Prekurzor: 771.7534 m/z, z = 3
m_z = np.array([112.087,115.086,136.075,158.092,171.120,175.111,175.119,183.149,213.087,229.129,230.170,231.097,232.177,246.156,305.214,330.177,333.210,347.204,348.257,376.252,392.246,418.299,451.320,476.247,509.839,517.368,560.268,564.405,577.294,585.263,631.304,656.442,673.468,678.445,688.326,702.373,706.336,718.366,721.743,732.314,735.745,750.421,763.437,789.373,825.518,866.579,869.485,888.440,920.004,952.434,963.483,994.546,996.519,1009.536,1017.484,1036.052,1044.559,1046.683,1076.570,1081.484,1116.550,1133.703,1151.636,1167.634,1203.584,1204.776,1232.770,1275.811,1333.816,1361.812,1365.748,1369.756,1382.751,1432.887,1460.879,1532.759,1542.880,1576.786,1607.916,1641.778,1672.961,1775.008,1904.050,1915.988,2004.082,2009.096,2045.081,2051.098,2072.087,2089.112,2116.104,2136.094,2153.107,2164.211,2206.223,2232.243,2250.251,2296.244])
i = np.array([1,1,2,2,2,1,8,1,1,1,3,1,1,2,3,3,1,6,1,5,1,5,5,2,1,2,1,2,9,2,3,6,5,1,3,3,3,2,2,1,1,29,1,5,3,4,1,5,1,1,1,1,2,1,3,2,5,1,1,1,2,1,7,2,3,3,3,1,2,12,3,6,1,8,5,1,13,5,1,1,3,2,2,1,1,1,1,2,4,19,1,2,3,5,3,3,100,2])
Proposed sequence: [TMTpro]-LVRPLYSVEVM[Oxidation]ETETAR
How sure: very high, 99%
Also possible: -
Theoretical neutral mass: 2312.2371 Da; Precursor mass error: +0.6 ppm; Matched intensity: 39%; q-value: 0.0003; Source protein: Titin (Ttn, A2ASS6); Location: 13898-13914; Residues whose order the peaks leave open: P4-S7
Peaks accounted for: 112.09: imm R-NH3, 136.08: imm Y, 158.09: y1-NH3, 175.12: y1, 229.13: y2-NH3, 246.16: y2, 305.21: whole tag, 330.18: y3-NH3, 347.20: y3, 418.30: b1, 476.25: y4, 517.37: b2, 560.27: y5-NH3, 577.29: y5, 656.44: b3-NH3, 673.47: b3, 688.33: y6-H2O, 706.34: y6, 750.42: prec-CH4SO 3+, 789.37: y7-CH4SO, 866.58: b5-NH3, 888.44: y8-CH4SO, 952.43: y8, 1017.48: y9-CH4SO, 1081.48: y9, 1116.55: y10-CH4SO, 1133.70: b7, 1203.58: y11-CH4SO, 1204.78: a8, 1232.77: b8, 1333.82: a9, 1361.81: b9, 1432.89: a10, 1460.88: b10, 1576.79: y14-CH4SO, 1607.92: b11, 1672.96: b12-CH4SO

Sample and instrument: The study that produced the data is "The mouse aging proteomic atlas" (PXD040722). The sample material stems from Mus musculus. Sample details: strain: C57BL/6J; genotype: wild type; mixed in run: ages 6, 15, 24 and 30 months. Protease used: trypsin. The experiment used Orbitrap Fusion Lumos as its mass spectrometer.